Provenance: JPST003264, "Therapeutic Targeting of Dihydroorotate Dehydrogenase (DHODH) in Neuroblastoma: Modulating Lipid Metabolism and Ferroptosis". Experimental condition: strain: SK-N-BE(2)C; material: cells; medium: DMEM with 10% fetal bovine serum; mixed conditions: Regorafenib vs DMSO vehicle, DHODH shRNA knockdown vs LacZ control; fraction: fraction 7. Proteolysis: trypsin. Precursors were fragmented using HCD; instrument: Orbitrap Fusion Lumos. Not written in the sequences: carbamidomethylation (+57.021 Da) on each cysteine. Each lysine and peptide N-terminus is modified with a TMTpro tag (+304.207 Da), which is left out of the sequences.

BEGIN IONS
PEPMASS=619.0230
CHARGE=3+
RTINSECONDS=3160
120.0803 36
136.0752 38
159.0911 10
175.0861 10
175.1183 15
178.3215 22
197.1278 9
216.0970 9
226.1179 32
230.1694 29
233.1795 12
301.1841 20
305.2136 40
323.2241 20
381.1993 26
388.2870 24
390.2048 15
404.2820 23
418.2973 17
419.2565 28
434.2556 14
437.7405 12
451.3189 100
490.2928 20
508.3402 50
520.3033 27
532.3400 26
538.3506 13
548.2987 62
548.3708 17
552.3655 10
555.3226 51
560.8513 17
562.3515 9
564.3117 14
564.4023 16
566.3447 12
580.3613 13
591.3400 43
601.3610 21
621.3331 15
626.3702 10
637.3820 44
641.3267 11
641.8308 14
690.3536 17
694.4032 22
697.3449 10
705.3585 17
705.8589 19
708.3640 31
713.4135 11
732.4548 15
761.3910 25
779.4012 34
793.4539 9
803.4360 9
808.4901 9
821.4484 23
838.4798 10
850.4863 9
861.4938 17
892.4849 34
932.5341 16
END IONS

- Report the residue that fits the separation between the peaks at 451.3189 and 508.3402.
  The peaks are 57.0213 apart, matching glycine (G) with residue mass 57.0215.

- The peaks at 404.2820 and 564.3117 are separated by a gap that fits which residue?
  The two peaks differ by 160.0297; this matches cysteine (C) with carbamidomethylation, residue mass 160.0306.

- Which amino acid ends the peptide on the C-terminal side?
  K, that is, lysine.

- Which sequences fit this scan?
    VCQSLINVEGK (prob. 99%)

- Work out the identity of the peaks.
  451.32  y1
508.34  y2
637.38  y3
850.49  y5
404.28  b1
564.31  b2
779.40  b4
892.48  b5
761.39  b4-H2O
305.21  cleaved tag

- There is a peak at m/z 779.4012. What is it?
  The peak at m/z 779.4012 is assigned to b4, which represents the first 4 residues (VCQS), charge 1+.

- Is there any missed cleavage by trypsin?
  No.

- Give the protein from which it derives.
  Type 1 phosphatidylinositol 4,5-bisphosphate 4-phosphatase (PIP4P1, Q86T03), residues 86 to 96.

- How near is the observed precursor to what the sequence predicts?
  The calculated m/z is 619.0249, so the error is -3.1 ppm.